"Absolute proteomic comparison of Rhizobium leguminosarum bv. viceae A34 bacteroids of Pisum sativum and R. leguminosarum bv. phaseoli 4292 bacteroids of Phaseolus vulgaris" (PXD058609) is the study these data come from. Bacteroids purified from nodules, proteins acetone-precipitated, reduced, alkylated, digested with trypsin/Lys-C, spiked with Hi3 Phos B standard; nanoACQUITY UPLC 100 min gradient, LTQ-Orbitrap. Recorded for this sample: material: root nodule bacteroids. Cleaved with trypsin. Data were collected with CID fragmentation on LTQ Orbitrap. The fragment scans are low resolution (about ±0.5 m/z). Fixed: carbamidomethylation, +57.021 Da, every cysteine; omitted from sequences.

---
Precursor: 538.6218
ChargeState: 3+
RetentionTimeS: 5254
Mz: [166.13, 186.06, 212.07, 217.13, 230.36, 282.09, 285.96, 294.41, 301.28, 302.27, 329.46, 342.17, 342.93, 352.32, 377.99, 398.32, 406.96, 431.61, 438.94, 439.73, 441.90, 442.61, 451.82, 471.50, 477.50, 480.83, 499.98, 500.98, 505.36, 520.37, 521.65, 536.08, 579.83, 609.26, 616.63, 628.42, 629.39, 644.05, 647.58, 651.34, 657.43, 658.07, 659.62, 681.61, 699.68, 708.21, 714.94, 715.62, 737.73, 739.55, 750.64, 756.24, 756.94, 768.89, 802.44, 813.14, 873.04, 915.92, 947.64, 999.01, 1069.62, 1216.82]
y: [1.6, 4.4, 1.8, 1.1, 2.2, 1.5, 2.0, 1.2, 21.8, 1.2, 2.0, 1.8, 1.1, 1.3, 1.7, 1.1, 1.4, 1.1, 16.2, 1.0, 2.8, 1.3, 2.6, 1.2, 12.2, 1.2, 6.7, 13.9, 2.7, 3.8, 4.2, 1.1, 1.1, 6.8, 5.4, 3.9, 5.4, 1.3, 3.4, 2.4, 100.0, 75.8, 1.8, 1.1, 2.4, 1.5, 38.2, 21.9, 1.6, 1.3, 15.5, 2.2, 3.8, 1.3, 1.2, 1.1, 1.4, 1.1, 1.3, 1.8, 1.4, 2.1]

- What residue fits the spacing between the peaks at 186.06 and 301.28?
  Spacing 115.22 -> aspartate (D), residue mass 115.03.

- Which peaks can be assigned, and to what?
  - 699.68: y6+
- 499.98: y8++ +WI
- 1216.82: y10+ +FA
- 609.26: y10++
- 657.43: y11++ +P
- 438.94: y11+++
- 714.94: y12++ +D
- 750.64: y13++ +A
- 500.98: y13+++
- 186.06: b3+ +GGA
- 301.28: b4+ +D
- 616.63: b7+ +PFA

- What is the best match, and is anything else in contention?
  GGADPFAWIEKLGPR
Posterior probability: 99%